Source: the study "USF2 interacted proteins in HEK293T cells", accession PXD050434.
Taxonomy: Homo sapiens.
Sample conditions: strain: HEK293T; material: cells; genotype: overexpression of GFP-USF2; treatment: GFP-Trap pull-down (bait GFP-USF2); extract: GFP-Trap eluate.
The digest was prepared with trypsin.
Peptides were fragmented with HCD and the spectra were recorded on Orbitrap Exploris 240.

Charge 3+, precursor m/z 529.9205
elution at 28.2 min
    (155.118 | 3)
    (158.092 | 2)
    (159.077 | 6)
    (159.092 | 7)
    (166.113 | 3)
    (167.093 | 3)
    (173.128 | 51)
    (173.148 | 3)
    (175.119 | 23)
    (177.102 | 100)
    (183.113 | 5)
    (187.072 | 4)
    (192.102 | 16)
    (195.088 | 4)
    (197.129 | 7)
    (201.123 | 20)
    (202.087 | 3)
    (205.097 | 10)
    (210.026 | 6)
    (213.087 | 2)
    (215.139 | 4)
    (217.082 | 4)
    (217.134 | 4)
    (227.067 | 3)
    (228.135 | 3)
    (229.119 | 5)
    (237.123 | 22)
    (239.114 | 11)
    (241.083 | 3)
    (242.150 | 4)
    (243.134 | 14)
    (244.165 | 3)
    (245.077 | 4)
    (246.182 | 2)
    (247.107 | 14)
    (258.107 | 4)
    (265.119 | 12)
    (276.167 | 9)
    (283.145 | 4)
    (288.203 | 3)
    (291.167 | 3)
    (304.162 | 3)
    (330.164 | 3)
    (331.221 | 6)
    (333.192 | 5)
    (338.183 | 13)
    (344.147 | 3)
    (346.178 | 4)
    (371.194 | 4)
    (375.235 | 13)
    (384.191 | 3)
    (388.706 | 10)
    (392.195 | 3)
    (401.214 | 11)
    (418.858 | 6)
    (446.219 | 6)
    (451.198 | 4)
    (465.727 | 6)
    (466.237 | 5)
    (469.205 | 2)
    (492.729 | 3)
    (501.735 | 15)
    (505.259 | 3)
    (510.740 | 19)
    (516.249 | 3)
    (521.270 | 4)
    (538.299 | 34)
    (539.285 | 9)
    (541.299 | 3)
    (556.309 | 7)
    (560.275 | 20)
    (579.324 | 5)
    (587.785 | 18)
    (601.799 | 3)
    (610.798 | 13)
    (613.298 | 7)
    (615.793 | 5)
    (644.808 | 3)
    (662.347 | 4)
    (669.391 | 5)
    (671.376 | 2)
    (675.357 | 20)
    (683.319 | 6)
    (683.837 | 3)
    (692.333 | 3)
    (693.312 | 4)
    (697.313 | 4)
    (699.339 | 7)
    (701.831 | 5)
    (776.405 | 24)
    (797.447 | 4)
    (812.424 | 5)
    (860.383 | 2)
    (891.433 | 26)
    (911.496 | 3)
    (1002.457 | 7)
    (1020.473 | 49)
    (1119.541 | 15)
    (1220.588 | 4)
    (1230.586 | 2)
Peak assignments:
ion	m/z
y1 +R	175.119
y2 +T	276.167
y3 +V	375.235
y4 +Y	538.299
y5 +H	675.357
y5 2+	338.183
y6 +T	776.405
y6 2+	388.706
y7 +D	891.433
y7 2+	446.219
y8 +E	1020.473
y8 2+	510.740
y9 +V	1119.541
y9 2+	560.275
y10 +T	1220.588
y10 2+	610.798
y11 2+ +Y	692.333
b2 +GF	205.097
b4 +YT	469.205
b6 +VE	697.313
y1-NH3	158.092
y4-NH3	521.270
y8-H2O	1002.457
y8-H2O 2+	501.735
y10-H2O 2+	601.799
y11-H2O 2+	683.319
b4-H2O	451.198
a2	177.102
int. TV-CO	173.128
int. TV-H2O	183.113
int. TV	201.123
int. DT	217.082
int. ED-H2O	227.067
int. VE	229.119
int. YT-CO	237.123
int. TH	239.114
int. ED	245.077
int. YT-H2O	247.107
int. YT	265.119
int. TVE	330.164
int. VED	344.147
Likeliest peptide: GFYTVEDTHYVTR
Est. probability: 0.99
Calculated monoisotopic mass: 1586.7365 Da; Error: +2.0 ppm; From protein: Protein flightless-1 homolog (FLII, Q13045); Residues: 608-620; Protein's organism: Homo sapiens; Cleavage: one end was not made by the enzyme; Residues whose order the peaks leave open: G1-F2